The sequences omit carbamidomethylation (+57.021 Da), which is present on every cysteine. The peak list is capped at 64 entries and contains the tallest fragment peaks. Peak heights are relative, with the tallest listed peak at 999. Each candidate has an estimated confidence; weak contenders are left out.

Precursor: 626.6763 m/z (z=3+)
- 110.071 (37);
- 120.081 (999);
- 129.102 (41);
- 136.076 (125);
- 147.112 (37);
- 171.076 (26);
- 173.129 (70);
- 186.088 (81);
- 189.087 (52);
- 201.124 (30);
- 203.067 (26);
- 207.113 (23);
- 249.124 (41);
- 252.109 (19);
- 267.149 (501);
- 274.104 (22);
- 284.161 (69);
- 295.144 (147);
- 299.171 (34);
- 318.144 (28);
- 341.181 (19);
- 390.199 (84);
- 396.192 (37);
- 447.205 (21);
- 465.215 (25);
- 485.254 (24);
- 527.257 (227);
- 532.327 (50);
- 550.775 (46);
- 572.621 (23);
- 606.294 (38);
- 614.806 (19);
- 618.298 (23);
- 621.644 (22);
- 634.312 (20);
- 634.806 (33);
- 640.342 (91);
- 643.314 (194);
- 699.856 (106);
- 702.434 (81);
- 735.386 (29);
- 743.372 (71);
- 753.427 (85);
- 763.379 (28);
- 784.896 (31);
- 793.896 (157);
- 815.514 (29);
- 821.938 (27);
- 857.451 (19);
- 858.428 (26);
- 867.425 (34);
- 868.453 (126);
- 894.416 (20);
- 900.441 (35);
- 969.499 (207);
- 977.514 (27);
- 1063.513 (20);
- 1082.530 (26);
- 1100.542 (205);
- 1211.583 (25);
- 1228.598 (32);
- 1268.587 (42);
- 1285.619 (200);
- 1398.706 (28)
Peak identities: 532.327 y4, 702.434 y6 +GL, 815.514 y7 +L, 900.441 b8, 1063.513 b9 +Y, 341.181 b3-18, 120.081 Imm-F, 136.076 Imm-Y
Top hit: KETVQNEAYLGLPIFR
Assignment confidence: 90%
Molecular formula: C86H136N22O25 | Theoretical neutral mass: 1877.0047 Da | Explained intensity: 27% | Backbone bonds with an ion: 4 of 15 | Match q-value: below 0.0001 | Species: Mus musculus | Neutral mass: 1877.007 Da

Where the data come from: Sample: Mus musculus. Experimental condition: material: primary myoblasts; genotype: floxed control (Tnf flox); time: 2 days differentiation; extract: nuclear protein fraction. For digestion, trypsin was used. Fragmentation by HCD; spectra measured on Orbitrap Exploris 480.